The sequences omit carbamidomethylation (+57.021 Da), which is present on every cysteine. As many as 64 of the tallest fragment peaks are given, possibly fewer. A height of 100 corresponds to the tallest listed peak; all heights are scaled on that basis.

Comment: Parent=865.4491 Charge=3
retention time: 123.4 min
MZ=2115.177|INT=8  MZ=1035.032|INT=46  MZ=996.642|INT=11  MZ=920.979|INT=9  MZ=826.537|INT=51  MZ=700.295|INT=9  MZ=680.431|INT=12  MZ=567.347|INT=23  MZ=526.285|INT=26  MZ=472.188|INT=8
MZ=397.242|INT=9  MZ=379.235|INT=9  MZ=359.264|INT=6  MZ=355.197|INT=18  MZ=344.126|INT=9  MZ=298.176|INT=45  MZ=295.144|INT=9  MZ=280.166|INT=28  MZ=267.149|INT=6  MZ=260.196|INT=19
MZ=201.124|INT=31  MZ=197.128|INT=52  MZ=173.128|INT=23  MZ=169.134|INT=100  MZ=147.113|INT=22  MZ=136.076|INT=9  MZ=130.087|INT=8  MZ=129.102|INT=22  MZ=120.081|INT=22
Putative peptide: PVTVEPMDQLDDEEGLPEKLVIK [90%]
Mods: none
Chemical formula: C114H188N26O40S
Calculated mass: 2593.3197 Da
Precursor error: +2.2 ppm
Explained intensity: 92%
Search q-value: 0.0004
Source protein: Non-POU domain-containing octamer-binding protein (NONO, Q15233)
Neutral mass: 2593.325 Da
Explained peaks: 147.113 y1, 260.196 y2, 359.264 y3, 826.537 y7, 996.642 y9, 920.979 y16^2, 1035.032 y18^2, 197.128 b2, 298.176 b3, 397.242 b4, 526.285 b5, 129.102 y1-H2O, 130.087 y1-NH3, 280.166 b3-H2O, 379.235 b4-H2O, 169.134 a2, 173.128 int. VT-CO, 201.124 int. VT, 344.126 int. PMD, 355.197 int. PEK, 472.188 int. PMDQ, 567.347 int. PEKLV, 680.431 int. PEKLVI, 700.295 int. PMDQLD

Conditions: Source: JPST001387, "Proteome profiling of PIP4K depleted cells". organism=Homo sapiens. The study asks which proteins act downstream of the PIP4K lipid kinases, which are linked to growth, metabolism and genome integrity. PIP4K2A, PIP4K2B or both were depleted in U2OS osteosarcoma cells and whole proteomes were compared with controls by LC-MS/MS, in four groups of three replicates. Conditions of this sample: strain: U2OS; material: cells. Digest: trypsin. Tandem mass spectra were obtained on Q Exactive.